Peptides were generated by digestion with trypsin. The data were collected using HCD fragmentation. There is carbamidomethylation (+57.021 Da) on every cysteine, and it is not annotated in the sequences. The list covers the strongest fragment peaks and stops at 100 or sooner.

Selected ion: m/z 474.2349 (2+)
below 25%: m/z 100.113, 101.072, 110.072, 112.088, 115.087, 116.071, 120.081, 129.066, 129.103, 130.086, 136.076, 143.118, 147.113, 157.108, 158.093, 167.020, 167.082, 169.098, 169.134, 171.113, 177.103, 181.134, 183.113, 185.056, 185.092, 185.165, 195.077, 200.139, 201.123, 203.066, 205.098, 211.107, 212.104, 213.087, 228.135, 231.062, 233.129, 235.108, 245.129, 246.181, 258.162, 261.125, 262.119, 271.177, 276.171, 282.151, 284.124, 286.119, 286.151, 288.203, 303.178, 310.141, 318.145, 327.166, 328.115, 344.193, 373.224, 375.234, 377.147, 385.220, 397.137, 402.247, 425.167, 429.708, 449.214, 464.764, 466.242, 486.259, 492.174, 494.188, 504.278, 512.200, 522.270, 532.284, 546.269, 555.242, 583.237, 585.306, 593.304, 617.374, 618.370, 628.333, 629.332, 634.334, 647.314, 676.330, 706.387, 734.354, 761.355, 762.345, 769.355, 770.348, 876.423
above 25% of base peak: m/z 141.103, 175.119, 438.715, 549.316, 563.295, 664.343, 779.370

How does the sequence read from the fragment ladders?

The uncharged mass of the precursor at m/z 474.2349 (2+) is 946.455 Da.

y series from the C-terminal end, starting value H2O + H+ (19.018):
y1 175.119: +156.101 = R
y2 288.203: +113.084 = L/I
y3 402.247: +114.044 = N
y4 549.316: +147.069 = F
y5 664.343: +115.027 = D
y6 779.370: +115.027 = maybe D
y7 876.423: +97.053 = P
From the last y ion up to MH+: 71.04 = A

b ladder as read from the N-terminus, with a proton (1.007) as the base:
b2 169.098: +168.091 = a gap that may be A + P (this step gives no order)
b3 284.124: +115.026 = maybe D

Combined: AP[115.026 Da]DFNLR. These steps give only the mass of each gap. Mass does not tell L from I, so L stands for either.

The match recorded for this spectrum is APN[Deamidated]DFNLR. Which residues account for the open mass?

- N[Deamidated]: calculated 115.027, observed 115.026
Total: 946.451 Da calculated, 946.455 Da from the precursor.

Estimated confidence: 0.99
Assigned peaks: 175.119 -> y1 | 288.203 -> y2 | 402.247 -> y3 | 549.316 -> y4 | 664.343 -> y5 | 779.370 -> y6 | 876.423 -> y7 | 438.715 -> y7++ | 169.098 -> b2 | 284.124 -> b3 | 157.108 -> y1-H2O | 158.093 -> y1-NH3 | 271.177 -> y2-NH3 | 385.220 -> y3-NH3 | 532.284 -> y4-NH3 | 647.314 -> y5-NH3 | 761.355 -> y6-H2O | 762.345 -> y6-NH3 | 429.708 -> y7-H2O++ | 141.103 -> a2 | 185.092 -> internal PN[Deamidated]-CO | 200.139 -> internal NL-CO | 203.066 -> internal N[Deamidated]D-CO | 213.087 -> internal PN[Deamidated] | 228.135 -> internal NL | 231.062 -> internal N[Deamidated]D | 262.119 -> internal FN | 328.115 -> internal PN[Deamidated]D | 377.147 -> internal DFN | 492.174 -> internal N[Deamidated]DFN | 112.088 -> imm(R-NH3) | 120.081 -> imm(F)